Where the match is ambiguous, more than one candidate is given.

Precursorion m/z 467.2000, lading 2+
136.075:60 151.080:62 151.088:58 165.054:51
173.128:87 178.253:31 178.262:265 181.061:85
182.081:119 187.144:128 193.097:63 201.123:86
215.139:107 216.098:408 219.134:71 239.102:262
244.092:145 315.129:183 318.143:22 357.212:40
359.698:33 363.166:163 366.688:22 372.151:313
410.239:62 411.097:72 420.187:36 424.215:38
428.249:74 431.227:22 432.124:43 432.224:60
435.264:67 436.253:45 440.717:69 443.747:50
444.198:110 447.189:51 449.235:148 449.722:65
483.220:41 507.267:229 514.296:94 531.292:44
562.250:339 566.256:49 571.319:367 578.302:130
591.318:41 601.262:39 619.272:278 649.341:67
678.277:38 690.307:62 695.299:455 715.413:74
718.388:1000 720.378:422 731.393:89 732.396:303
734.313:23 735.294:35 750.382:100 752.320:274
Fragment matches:
mz,ion
695.299,b7
216.098,a2
562.250,y5
372.151,b4
619.272,y6
752.320,b8
239.102,y2
315.129,b3
244.092,b2
182.081,y1
690.307,y7
136.075,immonium Y
447.189,y4-H2O
566.256,b6
601.262,y6-H2O
678.277,b7-NH3
735.294,b8-NH3
734.313,b8-H2O
Proposed peptide: NEAGPPEGY
Posterior probability: 0.99
Error: -2.3 ppm | Intensity explained: 37% | Cleavages seen: 6 of 8 | Taxon: Homo sapiens | Measured neutral mass: 932.385 Da | Residues the ladder does not order: N1-E2

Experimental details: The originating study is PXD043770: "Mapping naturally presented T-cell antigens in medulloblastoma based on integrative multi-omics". The sample was prepared from Homo sapiens. Conditions of this sample: material: brain tumor tissue; clinical group: medulloblastoma; extract: HLA class I immunoprecipitation (W6/32). Undigested sample; no protease applied. Fragmentation: CID; instrument: Orbitrap Fusion Lumos.